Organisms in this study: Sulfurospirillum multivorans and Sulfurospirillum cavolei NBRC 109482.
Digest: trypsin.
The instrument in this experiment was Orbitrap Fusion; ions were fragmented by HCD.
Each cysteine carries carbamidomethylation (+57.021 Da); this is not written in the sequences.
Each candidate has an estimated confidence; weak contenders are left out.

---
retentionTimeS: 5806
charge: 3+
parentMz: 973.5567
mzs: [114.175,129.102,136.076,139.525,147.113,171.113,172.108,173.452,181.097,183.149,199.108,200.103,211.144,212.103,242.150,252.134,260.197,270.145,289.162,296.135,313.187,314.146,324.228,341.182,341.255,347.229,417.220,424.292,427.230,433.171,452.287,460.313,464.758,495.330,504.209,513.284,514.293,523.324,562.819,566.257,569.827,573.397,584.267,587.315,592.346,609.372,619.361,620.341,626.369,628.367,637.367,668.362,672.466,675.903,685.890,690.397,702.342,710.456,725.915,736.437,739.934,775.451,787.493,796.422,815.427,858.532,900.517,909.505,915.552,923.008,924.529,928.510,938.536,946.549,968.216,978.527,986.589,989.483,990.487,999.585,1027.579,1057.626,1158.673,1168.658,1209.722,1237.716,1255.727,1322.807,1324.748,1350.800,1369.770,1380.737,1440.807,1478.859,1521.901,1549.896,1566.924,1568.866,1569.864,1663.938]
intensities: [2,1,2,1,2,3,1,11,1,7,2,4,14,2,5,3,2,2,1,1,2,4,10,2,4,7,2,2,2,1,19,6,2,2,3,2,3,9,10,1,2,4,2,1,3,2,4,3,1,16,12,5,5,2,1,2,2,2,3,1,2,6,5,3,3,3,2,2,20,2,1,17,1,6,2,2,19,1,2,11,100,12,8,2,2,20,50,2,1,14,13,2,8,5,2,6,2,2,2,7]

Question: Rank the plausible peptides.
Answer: STEIRDLLVPLLQANPTAAGADVILSLK
How sure: confident, 99%

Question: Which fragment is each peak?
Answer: y1-H2O 129.102, y1 147.113, int(PT-CO) 171.113, int(QA-CO) 172.108, int(PT-H2O) 181.097, int(PL-CO) 183.149, int(PT) 199.108, int(QA) 200.103, int(PL) 211.144, int(NP) 212.103, int(LQ) 242.150, int(PTA-H2O) 252.134, y2 260.197, int(PTA) 270.145, int(LQA) 313.187, int(QAN) 314.146, int(PLL) 324.228, int(PTAA) 341.182, y3 347.229, int(LQAN) 427.230, int(PLLQ) 452.287, y4 460.313, b8²⁺ 464.758, b9²⁺ 514.293, int(PLLQA) 523.324, b10²⁺ 562.819, y5 573.397, b5 587.315, b11²⁺ 619.361, y13²⁺ 628.367, int(PLLQAN) 637.367, y6 672.466, b12²⁺ 675.903, b6 702.342, b13²⁺ 739.934, b14²⁺ 775.451, y7 787.493, b7 815.427, y8 858.532, a8 900.517, y9 915.552, b17-NH3²⁺ 923.008, b8 928.510, y19²⁺ 946.549, y10 986.589, a9 999.585, b9 1027.579, y11 1057.626, y12 1158.673, a11 1209.722, b11 1237.716, y13 1255.727, a12 1322.807, b12 1350.800, y14 1369.770, y15 1440.807, b13 1478.859, a14 1521.901, b14 1549.896, y16 1568.866, y16+i 1569.864, b15 1663.938

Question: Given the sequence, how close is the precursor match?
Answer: A theoretical m/z of 973.5569 puts the error at -0.2 ppm.

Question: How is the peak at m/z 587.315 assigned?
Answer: It is b5 at m/z 587.315: the first 5 residues (STEIR), charge 1+.

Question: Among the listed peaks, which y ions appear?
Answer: y1, y2, y3, y4, y5, y6, y7, y8, y9, y10, y11, y12, y13, y14, y15, y16 and y19.